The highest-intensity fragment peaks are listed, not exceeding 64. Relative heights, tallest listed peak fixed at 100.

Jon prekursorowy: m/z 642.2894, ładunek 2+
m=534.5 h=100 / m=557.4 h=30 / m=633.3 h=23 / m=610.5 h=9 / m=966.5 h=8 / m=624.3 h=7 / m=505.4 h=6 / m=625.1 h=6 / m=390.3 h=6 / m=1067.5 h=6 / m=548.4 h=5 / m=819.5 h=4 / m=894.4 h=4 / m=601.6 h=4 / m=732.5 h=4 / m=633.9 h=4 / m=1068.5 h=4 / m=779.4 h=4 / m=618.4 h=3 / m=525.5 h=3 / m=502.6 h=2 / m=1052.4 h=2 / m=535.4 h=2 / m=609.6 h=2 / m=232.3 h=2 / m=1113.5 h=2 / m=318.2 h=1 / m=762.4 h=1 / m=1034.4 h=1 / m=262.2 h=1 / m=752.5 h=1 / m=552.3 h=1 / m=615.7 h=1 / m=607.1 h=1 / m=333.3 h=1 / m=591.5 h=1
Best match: AVM[Oxidation]M[Oxidation]SNLDGTGR - 0.99
Modifications: oxidation on M3 and oxidation on M4 | Precursor error: -0.3 ppm | Bond coverage: 8 of 11 | Neutral mass: 1282.564 Da | Order not shown by the fragments: A1-V2, T10-R12
Assigned peaks:
333.3  y3
390.3  y4
505.4  y5
548.4  y10-H2O 2+
552.3  b5
557.4  y10 2+
618.4  y6
633.3  prec-H2O 2+
732.5  y7
762.4  b7-NH3
779.4  b7
819.5  y8
894.4  b8
966.5  y9

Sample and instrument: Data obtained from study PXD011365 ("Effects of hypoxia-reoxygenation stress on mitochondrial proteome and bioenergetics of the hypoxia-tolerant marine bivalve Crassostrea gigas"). This sample is of Magallana gigas origin. Conditions of this sample: material: gill mitochondria. Protease used: trypsin. The method of fragmentation was CID. Fragment masses are of low resolution, good to about 0.5 m/z.